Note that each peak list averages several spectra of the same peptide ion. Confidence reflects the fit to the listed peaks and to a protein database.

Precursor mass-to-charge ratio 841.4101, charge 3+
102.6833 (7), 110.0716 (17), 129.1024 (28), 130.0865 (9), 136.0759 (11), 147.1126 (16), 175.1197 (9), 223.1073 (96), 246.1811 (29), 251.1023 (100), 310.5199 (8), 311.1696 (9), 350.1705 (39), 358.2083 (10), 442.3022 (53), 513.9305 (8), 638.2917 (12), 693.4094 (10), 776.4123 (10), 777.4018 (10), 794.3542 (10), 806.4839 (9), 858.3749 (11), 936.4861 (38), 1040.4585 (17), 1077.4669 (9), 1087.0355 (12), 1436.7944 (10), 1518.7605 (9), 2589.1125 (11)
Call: SYVAN(deam)DPEKASDEAHTIHNPVVK (probable, 90%)
Mods: deamidation on N5 | Chemical formula: C109H168N30O39 | Theoretical neutral mass: 2521.2085 Da | Species: Escherichia coli | Order taken from the database: S1-Y2, A4-D6, P7-T16, H18-N19, P20-V21
Assigned peaks:
102.6833 7 none
110.0716 17 imm H
129.1024 28 y1-H2O
130.0865 9 y1-NH3
136.0759 11 imm Y
147.1126 16 y1
175.1197 9 none
223.1073 96 a2
246.1811 29 y2
251.1023 100 b2
310.5199 8 none
311.1696 9 NPV internal
350.1705 39 b3
358.2083 10 none
442.3022 53 y4
513.9305 8 none
638.2917 12 none
693.4094 10 y6
776.4123 10 none
777.4018 10 none
794.3542 10 none
806.4839 9 y7
858.3749 11 none
936.4861 38 y17++
1040.4585 17 none
1077.4669 9 none
1087.0355 12 y20++
1436.7944 10 none
1518.7605 9 none
2589.1125 11 none

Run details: Biological source: Escherichia coli. Frag. method: HCD.